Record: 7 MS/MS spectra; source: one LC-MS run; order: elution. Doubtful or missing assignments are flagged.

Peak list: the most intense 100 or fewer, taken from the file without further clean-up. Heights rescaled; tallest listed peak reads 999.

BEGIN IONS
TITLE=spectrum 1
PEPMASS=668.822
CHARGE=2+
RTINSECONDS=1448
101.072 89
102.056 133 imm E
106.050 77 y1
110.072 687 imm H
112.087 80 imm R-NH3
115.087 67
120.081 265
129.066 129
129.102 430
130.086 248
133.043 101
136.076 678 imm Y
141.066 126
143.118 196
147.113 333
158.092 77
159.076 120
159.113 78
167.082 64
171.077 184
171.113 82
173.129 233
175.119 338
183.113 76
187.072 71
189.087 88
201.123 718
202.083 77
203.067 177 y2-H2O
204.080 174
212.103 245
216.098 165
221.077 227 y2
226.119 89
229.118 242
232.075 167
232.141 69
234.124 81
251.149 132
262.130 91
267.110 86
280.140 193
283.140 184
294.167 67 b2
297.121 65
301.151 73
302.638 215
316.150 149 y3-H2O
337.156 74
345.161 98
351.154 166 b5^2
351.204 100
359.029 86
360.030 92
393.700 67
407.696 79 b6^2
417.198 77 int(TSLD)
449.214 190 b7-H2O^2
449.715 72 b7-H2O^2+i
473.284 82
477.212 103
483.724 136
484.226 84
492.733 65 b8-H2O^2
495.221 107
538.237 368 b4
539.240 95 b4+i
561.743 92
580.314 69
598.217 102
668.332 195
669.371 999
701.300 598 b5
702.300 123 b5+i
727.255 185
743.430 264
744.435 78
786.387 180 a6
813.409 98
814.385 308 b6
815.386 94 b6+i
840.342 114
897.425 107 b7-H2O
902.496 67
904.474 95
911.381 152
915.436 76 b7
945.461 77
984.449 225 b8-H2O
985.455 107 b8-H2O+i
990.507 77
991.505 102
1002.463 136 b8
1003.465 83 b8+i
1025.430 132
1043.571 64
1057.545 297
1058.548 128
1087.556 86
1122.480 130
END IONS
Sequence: RHEDYLTSLDS with an M+1 precursor (high)

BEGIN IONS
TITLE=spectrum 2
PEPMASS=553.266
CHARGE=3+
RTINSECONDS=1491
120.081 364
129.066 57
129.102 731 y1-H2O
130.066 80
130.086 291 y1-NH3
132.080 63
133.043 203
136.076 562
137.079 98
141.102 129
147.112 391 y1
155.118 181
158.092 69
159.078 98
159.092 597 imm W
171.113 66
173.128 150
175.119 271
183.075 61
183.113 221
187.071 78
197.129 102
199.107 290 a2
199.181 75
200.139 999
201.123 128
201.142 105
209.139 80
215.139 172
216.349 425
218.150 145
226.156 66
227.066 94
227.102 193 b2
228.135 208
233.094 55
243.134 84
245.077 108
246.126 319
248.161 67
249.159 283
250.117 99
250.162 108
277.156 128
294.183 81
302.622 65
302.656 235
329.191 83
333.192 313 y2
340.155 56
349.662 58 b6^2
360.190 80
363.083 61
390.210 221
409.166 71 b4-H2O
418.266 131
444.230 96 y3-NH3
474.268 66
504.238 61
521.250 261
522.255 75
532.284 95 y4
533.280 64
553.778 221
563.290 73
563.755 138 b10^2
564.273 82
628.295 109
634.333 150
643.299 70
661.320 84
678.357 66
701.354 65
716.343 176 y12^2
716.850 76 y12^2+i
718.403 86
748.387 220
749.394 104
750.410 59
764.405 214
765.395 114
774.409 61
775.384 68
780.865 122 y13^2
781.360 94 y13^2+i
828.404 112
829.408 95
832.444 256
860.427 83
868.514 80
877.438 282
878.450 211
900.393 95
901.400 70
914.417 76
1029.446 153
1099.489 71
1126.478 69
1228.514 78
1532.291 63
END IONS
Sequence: PQ(deam)AERDLAEDAQWK (moderate)

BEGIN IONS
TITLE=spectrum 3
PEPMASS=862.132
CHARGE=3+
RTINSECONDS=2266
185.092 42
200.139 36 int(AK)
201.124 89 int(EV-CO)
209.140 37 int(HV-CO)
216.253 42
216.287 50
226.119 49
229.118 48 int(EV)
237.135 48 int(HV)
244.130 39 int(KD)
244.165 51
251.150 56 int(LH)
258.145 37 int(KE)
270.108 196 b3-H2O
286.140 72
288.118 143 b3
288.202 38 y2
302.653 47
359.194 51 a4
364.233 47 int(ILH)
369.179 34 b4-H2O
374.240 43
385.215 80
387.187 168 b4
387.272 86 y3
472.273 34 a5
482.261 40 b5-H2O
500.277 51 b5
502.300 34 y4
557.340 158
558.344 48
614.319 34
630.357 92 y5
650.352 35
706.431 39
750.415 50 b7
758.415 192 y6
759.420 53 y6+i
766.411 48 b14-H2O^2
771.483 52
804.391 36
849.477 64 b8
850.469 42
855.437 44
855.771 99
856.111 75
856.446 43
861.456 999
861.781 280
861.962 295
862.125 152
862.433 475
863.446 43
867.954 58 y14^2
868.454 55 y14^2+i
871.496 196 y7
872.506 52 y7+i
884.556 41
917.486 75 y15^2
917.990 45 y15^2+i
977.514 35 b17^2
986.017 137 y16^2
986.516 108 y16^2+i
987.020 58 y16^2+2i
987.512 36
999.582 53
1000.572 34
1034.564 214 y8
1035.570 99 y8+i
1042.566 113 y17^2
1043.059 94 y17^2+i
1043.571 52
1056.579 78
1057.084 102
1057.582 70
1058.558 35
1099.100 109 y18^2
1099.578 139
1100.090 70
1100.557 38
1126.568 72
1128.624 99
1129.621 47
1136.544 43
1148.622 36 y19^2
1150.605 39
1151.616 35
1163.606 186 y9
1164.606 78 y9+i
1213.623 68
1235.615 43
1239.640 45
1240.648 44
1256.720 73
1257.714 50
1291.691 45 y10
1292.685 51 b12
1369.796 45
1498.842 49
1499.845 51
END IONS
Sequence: GTEVILHVKDEAKEYLQQDVLR with an M+1 precursor (very high)

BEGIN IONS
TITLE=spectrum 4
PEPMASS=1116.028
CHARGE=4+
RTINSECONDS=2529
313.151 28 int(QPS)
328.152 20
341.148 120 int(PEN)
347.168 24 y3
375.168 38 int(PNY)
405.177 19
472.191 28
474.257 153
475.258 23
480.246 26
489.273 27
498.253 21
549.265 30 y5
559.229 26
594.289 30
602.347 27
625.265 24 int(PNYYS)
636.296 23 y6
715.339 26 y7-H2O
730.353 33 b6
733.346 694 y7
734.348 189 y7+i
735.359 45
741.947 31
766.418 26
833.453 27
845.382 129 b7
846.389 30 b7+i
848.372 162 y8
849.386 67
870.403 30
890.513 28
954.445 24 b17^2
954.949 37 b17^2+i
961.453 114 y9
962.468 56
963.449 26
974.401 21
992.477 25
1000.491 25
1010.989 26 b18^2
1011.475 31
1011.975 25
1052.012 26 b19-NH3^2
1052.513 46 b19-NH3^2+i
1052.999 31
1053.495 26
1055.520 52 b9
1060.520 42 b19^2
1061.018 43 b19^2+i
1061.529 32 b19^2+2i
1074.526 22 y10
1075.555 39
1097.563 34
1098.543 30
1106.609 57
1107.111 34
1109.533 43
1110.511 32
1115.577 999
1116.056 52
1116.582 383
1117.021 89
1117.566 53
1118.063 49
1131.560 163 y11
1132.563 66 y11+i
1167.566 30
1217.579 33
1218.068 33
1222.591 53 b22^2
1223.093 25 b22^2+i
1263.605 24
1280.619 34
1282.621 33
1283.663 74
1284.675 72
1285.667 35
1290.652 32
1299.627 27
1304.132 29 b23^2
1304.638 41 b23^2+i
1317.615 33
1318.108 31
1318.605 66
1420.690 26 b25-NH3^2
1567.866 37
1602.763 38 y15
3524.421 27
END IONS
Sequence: MENNKLDPIC(cam)QPSSGVHIVLPNYYSPENMGLLDPSTTDGR with an M+2 precursor (low) or MENNKLDPIC(cam)QPSSGVHIVLPNYYSPEN(deam)MGLLDPSTTDGR with an M+1 precursor (very low) or MENNKLDPIC(cam)QPSSGVHIVLPN(deam)YYSPENMGLLDPSTTDGR with an M+1 precursor (very low)

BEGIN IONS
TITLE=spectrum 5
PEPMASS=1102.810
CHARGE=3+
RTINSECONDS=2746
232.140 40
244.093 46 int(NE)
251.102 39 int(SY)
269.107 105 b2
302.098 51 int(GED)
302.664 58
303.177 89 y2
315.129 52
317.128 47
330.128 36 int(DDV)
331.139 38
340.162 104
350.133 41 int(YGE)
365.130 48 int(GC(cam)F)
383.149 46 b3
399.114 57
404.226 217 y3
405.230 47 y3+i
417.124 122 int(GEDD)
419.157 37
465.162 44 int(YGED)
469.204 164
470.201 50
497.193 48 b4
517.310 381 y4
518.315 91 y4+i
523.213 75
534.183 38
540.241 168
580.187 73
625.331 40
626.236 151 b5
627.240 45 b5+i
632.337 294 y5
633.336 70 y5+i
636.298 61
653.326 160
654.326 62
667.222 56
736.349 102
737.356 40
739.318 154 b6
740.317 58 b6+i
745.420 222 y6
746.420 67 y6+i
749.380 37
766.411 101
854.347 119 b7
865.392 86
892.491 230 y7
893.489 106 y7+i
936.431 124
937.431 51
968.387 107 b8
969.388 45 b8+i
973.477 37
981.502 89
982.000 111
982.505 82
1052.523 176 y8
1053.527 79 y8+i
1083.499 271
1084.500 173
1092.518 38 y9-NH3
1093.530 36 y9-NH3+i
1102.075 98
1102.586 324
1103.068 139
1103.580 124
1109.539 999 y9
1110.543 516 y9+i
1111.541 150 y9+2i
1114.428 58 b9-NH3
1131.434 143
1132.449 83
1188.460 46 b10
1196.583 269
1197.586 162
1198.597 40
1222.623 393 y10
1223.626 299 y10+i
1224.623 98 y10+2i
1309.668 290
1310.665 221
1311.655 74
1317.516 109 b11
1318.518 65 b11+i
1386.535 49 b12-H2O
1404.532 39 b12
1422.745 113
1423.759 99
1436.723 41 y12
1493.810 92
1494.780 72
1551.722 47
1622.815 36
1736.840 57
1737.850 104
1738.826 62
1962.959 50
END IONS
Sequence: MHNNEIDNYGESYGEDDVIGC(cam)FLDLTQR with an M+2 precursor (very high)

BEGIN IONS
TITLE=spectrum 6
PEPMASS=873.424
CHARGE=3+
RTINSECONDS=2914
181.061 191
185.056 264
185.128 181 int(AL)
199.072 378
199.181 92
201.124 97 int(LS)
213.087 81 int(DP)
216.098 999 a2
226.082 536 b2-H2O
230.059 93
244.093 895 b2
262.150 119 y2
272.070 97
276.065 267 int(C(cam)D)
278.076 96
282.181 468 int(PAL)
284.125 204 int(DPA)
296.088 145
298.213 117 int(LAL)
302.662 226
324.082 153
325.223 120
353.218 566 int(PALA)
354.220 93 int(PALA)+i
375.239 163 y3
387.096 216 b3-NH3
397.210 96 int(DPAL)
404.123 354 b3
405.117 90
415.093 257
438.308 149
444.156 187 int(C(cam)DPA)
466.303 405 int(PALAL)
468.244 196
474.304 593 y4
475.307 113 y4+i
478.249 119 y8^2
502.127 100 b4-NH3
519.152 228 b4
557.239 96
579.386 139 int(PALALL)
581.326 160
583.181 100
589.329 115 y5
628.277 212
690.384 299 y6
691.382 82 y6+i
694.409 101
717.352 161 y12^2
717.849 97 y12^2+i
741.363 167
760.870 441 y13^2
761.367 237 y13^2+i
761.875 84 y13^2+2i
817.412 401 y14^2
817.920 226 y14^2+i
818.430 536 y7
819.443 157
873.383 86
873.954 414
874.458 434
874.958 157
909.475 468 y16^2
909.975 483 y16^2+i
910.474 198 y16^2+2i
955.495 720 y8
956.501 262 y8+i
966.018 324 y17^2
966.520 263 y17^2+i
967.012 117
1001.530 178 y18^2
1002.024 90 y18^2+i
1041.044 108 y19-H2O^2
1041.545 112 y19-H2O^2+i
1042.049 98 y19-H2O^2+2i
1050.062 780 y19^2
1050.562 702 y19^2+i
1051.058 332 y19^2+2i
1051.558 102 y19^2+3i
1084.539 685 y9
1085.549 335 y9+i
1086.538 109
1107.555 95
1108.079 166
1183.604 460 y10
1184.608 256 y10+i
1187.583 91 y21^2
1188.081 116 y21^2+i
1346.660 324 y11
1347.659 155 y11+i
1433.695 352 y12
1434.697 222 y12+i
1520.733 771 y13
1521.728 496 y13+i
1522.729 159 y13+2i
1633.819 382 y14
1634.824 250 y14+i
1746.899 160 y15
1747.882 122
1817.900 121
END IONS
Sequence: NEC(cam)DPALALLSSYVEHQTDVLSR with an M+1 precursor (very high)

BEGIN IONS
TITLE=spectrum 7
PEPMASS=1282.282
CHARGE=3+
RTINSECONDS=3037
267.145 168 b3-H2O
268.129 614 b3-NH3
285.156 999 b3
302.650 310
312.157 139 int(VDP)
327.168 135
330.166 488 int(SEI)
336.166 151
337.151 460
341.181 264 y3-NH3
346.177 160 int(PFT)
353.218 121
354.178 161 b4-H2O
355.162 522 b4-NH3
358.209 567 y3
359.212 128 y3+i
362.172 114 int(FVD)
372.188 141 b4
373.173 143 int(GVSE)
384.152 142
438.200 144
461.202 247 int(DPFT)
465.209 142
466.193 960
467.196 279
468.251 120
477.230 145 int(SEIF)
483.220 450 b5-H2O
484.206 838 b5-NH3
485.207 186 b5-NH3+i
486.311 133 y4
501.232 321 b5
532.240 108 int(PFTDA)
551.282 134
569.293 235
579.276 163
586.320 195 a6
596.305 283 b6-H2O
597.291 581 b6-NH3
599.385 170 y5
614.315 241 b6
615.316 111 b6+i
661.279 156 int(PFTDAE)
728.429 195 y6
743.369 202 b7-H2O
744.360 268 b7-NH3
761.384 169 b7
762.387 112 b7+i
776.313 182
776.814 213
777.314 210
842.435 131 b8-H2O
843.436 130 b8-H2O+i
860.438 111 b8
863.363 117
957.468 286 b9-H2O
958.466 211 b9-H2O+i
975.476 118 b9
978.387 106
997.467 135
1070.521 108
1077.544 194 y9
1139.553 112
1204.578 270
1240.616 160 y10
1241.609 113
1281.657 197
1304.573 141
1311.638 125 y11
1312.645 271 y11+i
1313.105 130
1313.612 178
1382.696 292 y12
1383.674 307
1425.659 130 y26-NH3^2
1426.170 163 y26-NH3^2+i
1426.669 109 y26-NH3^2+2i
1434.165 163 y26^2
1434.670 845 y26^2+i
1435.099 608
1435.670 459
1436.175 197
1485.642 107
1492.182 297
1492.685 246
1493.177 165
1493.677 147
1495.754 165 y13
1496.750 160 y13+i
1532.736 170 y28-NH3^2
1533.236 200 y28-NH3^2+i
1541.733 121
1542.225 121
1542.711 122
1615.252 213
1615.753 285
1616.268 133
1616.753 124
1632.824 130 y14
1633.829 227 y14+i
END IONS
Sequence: QGVSEIFVDPFTDAEMAAETAHLAAYSFDELKNPK with an M+3 precursor (very high)

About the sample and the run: Origin (species): Echinococcus multilocularis. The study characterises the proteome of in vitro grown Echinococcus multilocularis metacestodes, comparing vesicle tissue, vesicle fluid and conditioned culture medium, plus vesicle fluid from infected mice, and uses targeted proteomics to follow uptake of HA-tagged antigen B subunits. Experimental condition: material: metacestode vesicle tissue; method: nanoLC C18, Q Exactive, data-dependent label-free. Proteins were proteolysed with trypsin. The experiment used HCD for fragmentation.